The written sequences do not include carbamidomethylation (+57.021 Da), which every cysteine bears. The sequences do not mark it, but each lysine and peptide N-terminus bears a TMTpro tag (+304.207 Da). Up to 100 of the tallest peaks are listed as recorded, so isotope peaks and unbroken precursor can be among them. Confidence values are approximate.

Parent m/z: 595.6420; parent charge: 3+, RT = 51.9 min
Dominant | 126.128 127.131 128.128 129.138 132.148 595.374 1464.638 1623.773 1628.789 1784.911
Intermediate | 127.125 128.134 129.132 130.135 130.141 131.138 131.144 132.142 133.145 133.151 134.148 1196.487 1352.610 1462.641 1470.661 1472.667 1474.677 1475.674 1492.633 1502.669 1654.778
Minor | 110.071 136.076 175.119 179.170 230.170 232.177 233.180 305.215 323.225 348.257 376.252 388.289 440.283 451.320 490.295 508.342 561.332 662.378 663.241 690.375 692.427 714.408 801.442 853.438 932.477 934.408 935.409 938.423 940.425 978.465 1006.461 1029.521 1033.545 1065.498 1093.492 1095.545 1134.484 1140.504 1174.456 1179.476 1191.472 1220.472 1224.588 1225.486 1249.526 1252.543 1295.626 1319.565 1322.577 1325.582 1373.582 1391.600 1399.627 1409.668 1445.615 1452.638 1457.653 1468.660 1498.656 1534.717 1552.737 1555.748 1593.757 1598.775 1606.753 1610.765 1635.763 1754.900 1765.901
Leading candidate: unidentified
Precursor neutral mass: 1783.904 Da

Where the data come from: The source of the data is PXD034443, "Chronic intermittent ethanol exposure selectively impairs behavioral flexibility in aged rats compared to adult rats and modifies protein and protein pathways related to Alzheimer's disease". Derived from Rattus norvegicus. Experimental condition: material: hippocampus; time: young adult (8 weeks old at start); tmt mix: ethanol gavage and water gavage rats; fraction: 2. Proteins were digested with trypsin. The data come from Q Exactive HF.